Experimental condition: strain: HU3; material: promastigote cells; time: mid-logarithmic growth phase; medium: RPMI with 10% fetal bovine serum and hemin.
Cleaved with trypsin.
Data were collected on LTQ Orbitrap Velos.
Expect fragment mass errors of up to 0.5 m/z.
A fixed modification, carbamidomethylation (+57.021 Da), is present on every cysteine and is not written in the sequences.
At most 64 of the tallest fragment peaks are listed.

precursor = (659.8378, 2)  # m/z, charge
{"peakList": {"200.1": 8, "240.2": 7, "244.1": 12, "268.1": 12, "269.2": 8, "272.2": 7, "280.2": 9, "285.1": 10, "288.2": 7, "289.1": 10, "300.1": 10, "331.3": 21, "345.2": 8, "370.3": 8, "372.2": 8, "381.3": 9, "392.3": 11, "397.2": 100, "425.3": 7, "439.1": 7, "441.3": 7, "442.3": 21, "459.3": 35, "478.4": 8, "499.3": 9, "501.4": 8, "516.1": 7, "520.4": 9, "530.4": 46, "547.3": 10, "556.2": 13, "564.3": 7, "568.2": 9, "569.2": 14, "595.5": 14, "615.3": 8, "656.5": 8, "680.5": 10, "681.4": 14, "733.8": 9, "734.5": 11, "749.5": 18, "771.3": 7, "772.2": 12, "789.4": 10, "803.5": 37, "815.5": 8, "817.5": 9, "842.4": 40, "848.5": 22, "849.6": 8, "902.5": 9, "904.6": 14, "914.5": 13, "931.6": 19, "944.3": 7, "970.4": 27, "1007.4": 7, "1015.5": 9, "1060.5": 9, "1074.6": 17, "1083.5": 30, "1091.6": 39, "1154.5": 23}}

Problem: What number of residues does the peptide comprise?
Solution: A total of 11 residues.

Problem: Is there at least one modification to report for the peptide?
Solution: Modifications to report: none.

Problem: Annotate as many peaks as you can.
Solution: a_2 or y_2-H2O (200.1), y_3 (331.3), b_3-H2O (370.3), y_4-H2O (441.3), y_4-NH3 (442.3), y_4 (459.3), b_4-NH3 (499.3), y_5 (530.4), b_6-H2O (771.3), b_6 (789.4), y_7 (803.5), b_7-H2O (842.4), y_8-NH3 (914.5), y_8 (931.6), b_8-H2O (970.4), y_9-NH3 (1074.6), b_9-H2O (1083.5), y_9 (1091.6), b_10-H2O (1154.5)

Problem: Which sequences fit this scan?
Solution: QVCQCLAQIAK
Conf.: 0.99

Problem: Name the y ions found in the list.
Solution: y3, y4, y5, y7, y8 and y9.

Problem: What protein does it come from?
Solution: Sperm-associated antigen 6 (CGC20_31380, A0A3Q8IEY0), residues 228 to 238.

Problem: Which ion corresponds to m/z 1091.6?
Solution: m/z 1091.6 is due to y_9, that is, the last 9 residues (CQCLAQIAK), charge 1+.

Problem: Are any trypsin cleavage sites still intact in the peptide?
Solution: No missed cleavages.